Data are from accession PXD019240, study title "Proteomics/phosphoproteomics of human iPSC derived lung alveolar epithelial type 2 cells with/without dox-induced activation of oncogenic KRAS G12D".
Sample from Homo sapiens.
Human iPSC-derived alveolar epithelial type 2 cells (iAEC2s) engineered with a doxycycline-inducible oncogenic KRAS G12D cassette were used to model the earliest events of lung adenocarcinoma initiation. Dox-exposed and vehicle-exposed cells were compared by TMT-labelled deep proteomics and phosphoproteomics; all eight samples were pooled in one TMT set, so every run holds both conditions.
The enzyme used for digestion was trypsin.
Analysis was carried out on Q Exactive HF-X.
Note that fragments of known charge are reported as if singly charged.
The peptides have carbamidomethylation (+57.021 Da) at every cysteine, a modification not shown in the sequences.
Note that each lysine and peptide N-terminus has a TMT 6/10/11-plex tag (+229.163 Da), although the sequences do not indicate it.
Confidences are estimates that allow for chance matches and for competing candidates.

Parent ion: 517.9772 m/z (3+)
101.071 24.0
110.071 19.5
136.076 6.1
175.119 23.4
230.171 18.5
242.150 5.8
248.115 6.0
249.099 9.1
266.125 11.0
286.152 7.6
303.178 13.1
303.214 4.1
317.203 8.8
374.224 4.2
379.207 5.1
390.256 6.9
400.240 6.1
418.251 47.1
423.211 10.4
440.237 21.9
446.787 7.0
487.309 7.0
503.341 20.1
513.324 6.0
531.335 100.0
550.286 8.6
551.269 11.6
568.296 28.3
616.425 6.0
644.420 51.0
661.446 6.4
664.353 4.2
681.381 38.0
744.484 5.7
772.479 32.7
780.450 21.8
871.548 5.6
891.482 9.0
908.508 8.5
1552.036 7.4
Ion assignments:
  531.335 b_3
  644.420 b_4
  418.251 b_2
  681.381 y_5
  772.479 b_5
  568.296 y_4
  101.071 immonium Q
  175.119 y_1
  440.237 y_3
  780.450 y_6
  503.341 a_3
  110.071 immonium H
  230.171 cleaved tag
  303.178 y_2
  551.269 y_4-NH3
  266.125 internal QH
  423.211 y_3-NH3
  891.482 y_7-NH3
  317.203 b_1
  550.286 y_4-H2O
  908.508 y_7
  286.152 y_2-NH3
  390.256 a_2
  400.240 b_2-H2O
  513.324 b_3-H2O
  616.425 a_4
  242.150 internal LQ
  744.484 a_5
  871.548 b_6
  379.207 internal LQH
  664.353 y_5-NH3
Best candidate: STLLQVLQHQR - 0.99
Modified residues: only the fixed ones | Formula: C65[13C]4H119N20[15N]O19 | Mass error: +0.1 ppm | Intensity explained: 91% | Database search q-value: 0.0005 | From protein: Tetratricopeptide repeat protein 4 (TTC4, O95801)